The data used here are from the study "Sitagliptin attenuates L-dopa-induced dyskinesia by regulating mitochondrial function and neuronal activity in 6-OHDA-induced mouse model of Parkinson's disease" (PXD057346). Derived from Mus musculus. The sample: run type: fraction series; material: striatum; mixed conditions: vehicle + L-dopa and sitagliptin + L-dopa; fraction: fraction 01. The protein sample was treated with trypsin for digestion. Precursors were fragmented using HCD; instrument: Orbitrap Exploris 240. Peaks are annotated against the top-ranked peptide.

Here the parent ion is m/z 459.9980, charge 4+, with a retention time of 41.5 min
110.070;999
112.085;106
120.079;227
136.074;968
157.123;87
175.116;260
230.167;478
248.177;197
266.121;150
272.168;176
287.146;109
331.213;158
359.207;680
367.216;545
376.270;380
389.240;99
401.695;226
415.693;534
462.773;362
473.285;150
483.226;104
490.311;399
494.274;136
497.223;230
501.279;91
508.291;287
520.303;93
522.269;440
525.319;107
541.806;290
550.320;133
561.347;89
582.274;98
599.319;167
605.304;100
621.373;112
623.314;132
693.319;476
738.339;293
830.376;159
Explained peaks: y(1) +R = 175.116 | y(2) +P = 272.168 | y(4) +PR = 525.319 | y(9)(2+) = 550.320 | y(9)(3+) = 367.216 | b(1) +[+229.1629]-E = 359.207 | b(2) +Y = 522.269 | b(3) +T = 623.314 | b(4) +D = 738.339 | y(4)-NH3 = 508.291 | y(5)-NH3 = 621.373 | y(6)-NH3(2+) = 389.240 | y(7)-NH3(2+) = 462.773 | y(9)-NH3(2+) = 541.806 | y(10)-NH3(2+) = 599.319 | b(3)-H2O = 605.304 | a(1) = 331.213 | a(2) = 494.274 | immonium R-NH3 = 112.085 | immonium F = 120.079 | immonium Y = 136.074 | tag ion = 230.167
Matches: {"[+229.1629]-EYTDGTFRIPRPR": "99%"}
Mass error: -11.8 ppm
Explained intensity: 58%
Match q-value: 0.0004
Source protein: Hephaestin (Heph, Q9Z0Z4)
Residues: 787-799
Organism: Mus musculus
Order not fixed by the main ion series: G5-I9, P10-R11